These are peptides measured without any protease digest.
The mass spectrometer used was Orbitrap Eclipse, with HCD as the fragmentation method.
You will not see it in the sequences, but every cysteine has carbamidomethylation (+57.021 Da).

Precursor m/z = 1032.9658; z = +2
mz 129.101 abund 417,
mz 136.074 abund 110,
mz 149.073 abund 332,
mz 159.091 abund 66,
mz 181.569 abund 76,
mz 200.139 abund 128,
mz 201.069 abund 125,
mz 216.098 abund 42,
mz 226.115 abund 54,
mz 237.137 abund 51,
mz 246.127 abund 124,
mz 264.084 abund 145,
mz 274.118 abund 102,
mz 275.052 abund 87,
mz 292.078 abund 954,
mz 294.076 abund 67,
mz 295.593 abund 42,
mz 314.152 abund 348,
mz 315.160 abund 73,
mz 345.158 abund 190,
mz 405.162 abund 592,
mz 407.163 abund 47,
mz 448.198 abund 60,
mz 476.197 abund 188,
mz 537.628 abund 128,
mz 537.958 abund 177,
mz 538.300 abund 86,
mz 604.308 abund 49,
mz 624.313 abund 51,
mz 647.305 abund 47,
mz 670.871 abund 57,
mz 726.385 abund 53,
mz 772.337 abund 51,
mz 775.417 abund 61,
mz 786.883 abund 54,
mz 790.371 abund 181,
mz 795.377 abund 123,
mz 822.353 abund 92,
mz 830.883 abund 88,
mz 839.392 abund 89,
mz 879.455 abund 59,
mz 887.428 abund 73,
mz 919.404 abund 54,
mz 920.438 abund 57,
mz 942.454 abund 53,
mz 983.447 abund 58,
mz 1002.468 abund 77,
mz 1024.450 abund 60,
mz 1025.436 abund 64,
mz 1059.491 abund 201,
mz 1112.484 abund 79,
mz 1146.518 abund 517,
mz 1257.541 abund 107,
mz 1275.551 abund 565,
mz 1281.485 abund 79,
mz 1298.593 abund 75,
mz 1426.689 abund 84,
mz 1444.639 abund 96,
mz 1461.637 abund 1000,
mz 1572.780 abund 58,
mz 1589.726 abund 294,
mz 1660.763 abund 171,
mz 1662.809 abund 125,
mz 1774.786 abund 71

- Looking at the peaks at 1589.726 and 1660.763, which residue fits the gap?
  The step is 71.037; alanine (A) has residue mass 71.037 and matches it.

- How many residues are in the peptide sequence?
  A total of 17 residues.

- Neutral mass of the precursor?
  M = (m/z − 1.00728) × 2 = 2063.917 Da.

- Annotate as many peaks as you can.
  y5 624.313
y7 839.392
y8 1002.468
y9 1059.491
y10 1146.518
y11 1275.551
y12 1461.637
y13 1589.726
y13++ 795.377
y14 1660.763
y14++ 830.883
y15++ 887.428
b2 292.078
b3 405.162
b4 476.197
b6 790.371
b7 919.404
y11-H2O 1257.541
y12-NH3 1444.639
a2 264.084
prec-NH3++ 1024.450
int AK 200.139
int NT 216.098
int CLA 345.158
Imm-Y 136.074
Imm-W 159.091

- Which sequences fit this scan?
  MCLAKWESGYNTRATNY
Confidence: 99%
Alternative assignments: -